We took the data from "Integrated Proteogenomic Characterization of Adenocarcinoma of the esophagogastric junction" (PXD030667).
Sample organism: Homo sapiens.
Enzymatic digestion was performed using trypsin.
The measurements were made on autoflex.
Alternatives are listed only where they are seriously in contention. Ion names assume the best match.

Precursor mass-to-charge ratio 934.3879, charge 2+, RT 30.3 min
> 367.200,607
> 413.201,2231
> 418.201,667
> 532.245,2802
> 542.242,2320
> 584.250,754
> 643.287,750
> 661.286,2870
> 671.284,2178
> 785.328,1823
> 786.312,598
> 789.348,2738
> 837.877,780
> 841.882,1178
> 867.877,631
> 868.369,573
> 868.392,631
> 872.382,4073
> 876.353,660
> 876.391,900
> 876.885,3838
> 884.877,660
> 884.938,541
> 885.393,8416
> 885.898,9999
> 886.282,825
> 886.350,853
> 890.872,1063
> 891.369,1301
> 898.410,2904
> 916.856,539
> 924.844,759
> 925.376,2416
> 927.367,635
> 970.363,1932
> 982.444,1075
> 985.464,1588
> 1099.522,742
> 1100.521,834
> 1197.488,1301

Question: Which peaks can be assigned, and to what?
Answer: 418.201 y(3), 532.245 y(4), 661.286 y(5), 789.348 y(6), 970.363 y(7), 1197.488 y(9), 890.872 y(14) 2+, 413.201 b(4), 542.242 b(5), 671.284 b(6), 785.328 b(7), 898.410 b(8), 872.382 y(7)-H3PO4, 985.464 y(8)-H3PO4, 841.882 y(14)-H3PO4 2+, 643.287 a(6), 885.393 p-H3PO4 2+, 925.376 p-H2O 2+, 584.250 int. PLDEE, 885.898 p-H3PO4 2+ iso1, 891.369 y(14) 2+ iso1

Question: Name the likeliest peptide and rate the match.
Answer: SPLDEENLT[Phospho]QENQDR
Estimated probability: 99%

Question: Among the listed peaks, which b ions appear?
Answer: b4, b5, b6, b7 and b8.

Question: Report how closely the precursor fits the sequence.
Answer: Theoretical m/z = 934.3889, thus error = -1.1 ppm.

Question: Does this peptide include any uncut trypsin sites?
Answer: Zero missed sites.

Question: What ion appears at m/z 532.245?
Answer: The peak at m/z 532.245 is y(4): the last 4 residues (NQDR), charge 1+.